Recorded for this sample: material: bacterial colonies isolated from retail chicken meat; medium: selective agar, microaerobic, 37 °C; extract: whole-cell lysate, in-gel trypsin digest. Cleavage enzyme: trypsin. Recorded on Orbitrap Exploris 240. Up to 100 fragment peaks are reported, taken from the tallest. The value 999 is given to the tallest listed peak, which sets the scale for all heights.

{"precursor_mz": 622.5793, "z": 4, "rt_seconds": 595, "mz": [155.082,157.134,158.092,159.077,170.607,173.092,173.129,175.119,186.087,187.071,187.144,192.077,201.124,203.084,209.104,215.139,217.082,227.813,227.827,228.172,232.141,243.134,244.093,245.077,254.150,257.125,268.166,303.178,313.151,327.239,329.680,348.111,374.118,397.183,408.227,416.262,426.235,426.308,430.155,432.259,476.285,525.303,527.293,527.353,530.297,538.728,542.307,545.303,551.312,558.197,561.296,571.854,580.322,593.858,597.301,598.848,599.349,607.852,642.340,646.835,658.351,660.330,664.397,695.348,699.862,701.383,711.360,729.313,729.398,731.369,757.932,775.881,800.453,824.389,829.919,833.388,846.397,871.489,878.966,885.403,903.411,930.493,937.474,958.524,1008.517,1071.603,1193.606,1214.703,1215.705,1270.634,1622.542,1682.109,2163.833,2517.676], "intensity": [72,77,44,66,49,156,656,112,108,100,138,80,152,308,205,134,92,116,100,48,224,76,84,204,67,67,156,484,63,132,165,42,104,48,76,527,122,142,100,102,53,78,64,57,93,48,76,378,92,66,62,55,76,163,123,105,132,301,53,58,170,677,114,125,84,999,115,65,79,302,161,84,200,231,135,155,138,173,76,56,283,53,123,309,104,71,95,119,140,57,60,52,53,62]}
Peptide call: KVVVTKDETTIIEGAGDADEIAGR [confident, 99%]
Theoretical neutral mass: 2486.2864 Da; Precursor mass error: +0.7 ppm; Share of listed intensity explained: 37%; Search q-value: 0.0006; Precursor neutral mass: 2486.288 Da
Explained peaks: y1-NH3 = 158.092, y1 = 175.119, internal-GAG = 186.087, b2 = 228.172, y2 = 232.141, internal-AGD = 244.093, y3 = 303.178, b3 = 327.239, y4 = 416.262, b4 = 426.308, y5-H2O = 527.293, b5 = 527.353, b10-H2O++ = 542.307, y5 = 545.303, b10++ = 551.312, b11-H2O++ = 598.848, b11-NH3++ = 599.349, b11++ = 607.852, y6 = 660.330, b12++ = 664.397, y7 = 731.369, y8 = 846.397, b17++ = 878.966, y9-H2O = 885.403, y9 = 903.411, b11 = 1214.703, b11 M+1 = 1215.705
Probable second peptide in the scan: ATLSAVPTGDLAK, charge 2, m/z 622.35; its peaks: b2 = 173.092, y7 = 701.383, y8 = 800.453, y9 = 871.489, y10 = 958.524, y11 = 1071.603